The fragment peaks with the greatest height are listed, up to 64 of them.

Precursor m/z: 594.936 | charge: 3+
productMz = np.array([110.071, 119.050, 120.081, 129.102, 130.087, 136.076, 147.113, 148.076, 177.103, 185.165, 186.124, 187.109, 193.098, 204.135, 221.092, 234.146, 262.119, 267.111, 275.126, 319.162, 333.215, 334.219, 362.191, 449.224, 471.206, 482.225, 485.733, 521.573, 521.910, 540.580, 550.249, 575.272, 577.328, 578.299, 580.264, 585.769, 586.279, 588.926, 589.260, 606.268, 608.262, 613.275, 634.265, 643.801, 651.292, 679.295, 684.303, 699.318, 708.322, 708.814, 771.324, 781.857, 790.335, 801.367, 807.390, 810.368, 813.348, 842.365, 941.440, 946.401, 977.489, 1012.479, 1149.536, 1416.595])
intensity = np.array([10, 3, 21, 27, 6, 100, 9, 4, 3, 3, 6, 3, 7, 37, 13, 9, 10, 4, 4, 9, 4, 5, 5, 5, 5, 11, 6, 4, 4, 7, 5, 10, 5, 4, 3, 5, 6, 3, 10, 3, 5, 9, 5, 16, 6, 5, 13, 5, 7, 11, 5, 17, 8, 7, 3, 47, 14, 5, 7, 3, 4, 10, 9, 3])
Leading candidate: YGFEHHAKEAMYDGK (firm, 99%)
Modifications: none; Calculated monoisotopic mass: 1781.7832 Da; Backbone bonds with an ion: 14 of 14; Taxon: Methanococcus maripaludis; Stretches of unproven order: none
Peak assignments: 147.113 y1, 204.135 y2, 319.162 y3, 482.225 y4, 684.303 y6, 813.348 y7, 941.440 y8, 1012.479 y9, 1149.536 y10, 575.272 y10²⁺, 643.801 y11²⁺, 708.322 y12²⁺, 781.857 y13²⁺, 521.573 y13³⁺, 810.368 y14²⁺, 540.580 y14³⁺, 221.092 b2, 634.265 b5, 771.324 b6, 842.365 b7, 485.733 b8²⁺, 550.249 b9²⁺, 585.769 b10²⁺, 651.292 b11²⁺, 790.335 b13²⁺, 129.102 y1-H2O, 130.087 y1-NH3, 186.124 y2-H2O, 187.109 y2-NH3, 699.318 y12-H2O²⁺, 801.367 y14-H2O²⁺, 193.098 a2, 606.268 a5, 588.926 precursor-H2O³⁺, 589.260 precursor-NH3³⁺, 267.111 EH internal, 275.126 HH internal, 110.071 imm H, 120.081 imm F, 136.076 imm Y, 521.910 y13³⁺+i

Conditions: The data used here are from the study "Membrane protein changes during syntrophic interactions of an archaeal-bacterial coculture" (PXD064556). Species in the dataset: Nitratidesulfovibrio vulgaris str. Hildenborough and Methanococcus maripaludis S2. Peptides were produced with trypsin as the protease. Peptides were fragmented with HCD and the spectra were recorded on Orbitrap Exploris 480.